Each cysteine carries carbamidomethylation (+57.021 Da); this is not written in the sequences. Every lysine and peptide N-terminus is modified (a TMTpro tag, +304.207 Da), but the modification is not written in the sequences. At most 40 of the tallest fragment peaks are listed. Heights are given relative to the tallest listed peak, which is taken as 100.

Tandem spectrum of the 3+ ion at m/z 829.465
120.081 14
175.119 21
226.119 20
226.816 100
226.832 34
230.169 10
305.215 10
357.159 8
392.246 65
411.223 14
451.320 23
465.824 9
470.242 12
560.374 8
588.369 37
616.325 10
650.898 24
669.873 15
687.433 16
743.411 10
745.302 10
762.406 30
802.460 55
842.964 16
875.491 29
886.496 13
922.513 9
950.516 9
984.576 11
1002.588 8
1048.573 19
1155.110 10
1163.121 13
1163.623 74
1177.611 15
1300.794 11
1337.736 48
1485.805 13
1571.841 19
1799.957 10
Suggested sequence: SPVVDISFPEIEKFDR
Match confidence: 0.99
Modified residues: only the fixed ones
Formula: C102[13C]14H182N22[15N]4O33
Calculated monoisotopic mass: 2485.3714 Da
Explained intensity: 40%
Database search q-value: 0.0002
Matched peaks:
ion	m/z
imm(F)	120.081
y1	175.119
intact tag	305.215
b1	392.246
int. PVVD	411.223
a3	560.374
b3	588.369
b4	687.433
b5	802.460
y11^2+	842.964
b7-H2O	984.576
b7	1002.588
y8	1337.736
y10	1571.841
y12	1799.957

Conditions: Digestion enzyme: trypsin. Analysis was carried out on Orbitrap Fusion Lumos.